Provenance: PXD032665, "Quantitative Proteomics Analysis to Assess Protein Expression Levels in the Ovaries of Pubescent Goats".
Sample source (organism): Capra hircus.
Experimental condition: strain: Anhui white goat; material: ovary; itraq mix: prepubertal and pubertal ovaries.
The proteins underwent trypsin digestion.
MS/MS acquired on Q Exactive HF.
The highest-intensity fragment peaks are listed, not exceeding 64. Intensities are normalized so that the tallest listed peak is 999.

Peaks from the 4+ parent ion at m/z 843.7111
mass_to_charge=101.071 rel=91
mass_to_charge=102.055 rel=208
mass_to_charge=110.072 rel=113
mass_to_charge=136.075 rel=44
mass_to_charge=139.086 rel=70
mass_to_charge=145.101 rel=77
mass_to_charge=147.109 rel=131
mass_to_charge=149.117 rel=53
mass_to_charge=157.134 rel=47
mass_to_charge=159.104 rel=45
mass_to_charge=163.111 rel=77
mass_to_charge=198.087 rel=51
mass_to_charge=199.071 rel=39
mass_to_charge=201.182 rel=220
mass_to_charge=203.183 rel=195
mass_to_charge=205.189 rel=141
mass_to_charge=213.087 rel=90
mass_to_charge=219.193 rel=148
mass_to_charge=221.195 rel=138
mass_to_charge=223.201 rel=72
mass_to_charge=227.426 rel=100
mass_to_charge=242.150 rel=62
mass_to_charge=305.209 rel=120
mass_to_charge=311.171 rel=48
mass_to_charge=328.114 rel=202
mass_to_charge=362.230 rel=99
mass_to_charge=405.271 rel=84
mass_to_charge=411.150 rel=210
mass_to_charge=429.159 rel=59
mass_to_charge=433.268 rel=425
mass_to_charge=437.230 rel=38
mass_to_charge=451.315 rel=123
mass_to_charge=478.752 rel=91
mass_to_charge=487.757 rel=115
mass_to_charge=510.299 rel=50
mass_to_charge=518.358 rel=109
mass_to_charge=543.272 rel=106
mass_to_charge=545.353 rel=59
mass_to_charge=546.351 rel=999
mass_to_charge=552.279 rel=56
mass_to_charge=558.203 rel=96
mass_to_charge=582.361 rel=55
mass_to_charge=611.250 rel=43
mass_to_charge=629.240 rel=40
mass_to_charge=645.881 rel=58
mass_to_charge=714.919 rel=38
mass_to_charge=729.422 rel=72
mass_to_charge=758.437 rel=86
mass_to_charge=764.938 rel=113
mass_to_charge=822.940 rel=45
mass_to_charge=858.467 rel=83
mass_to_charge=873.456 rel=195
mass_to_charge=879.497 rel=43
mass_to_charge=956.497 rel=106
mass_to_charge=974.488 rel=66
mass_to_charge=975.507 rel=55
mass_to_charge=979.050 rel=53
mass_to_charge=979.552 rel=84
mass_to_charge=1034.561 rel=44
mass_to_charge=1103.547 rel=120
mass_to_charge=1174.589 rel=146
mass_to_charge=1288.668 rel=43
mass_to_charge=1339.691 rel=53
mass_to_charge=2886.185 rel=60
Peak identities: 451.32: y1 +K[iTRAQ8plex]; 582.36: y2 +M; 729.42: y3 +F; 858.47: y4 +E; 645.88: y5^2+ +K[iTRAQ8plex]; 764.94: y7^2+ +TH; 510.30: y7^3+; 979.05: y11^2+; 362.23: b1 +[iTRAQ8plex]-G; 433.27: b2 +A; 546.35: b3 +L; 758.44: b5 +PD; 873.46: b6 +D; 974.49: b7 +T; 1103.55: b8 +E; 1174.59: b9 +A; 1034.56: y12-NH3^2+; 956.50: b7-H2O; 405.27: a2; 518.36: a3; 213.09: int(PD); 242.15: int(LQ); 328.11: int(PDD); 429.16: int(PDDT); 558.20: int(PDDTE); 629.24: int(PDDTEA); 101.07: immonium Q; 102.06: immonium E; 110.07: immonium H; 305.21: intact tag; 979.55: y11^2+ 13C
Putative peptide: [iTRAQ8plex]-GALPDDTEALQSLIDTHK[iTRAQ8plex]EFMK[iTRAQ8plex] - 0.99
PTMs: an iTRAQ 8-plex tag on the N-terminus, an iTRAQ 8-plex tag on K18 and an iTRAQ 8-plex tag on K22
Chemical formula: C128[13C]21H243N36[15N]3O46S
Theoretical neutral mass: 3370.8211 Da
Intensity explained: 61%
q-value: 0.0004
Residues the ladder does not order: P4-D5, L10-Q11, S12-D15, T16-H17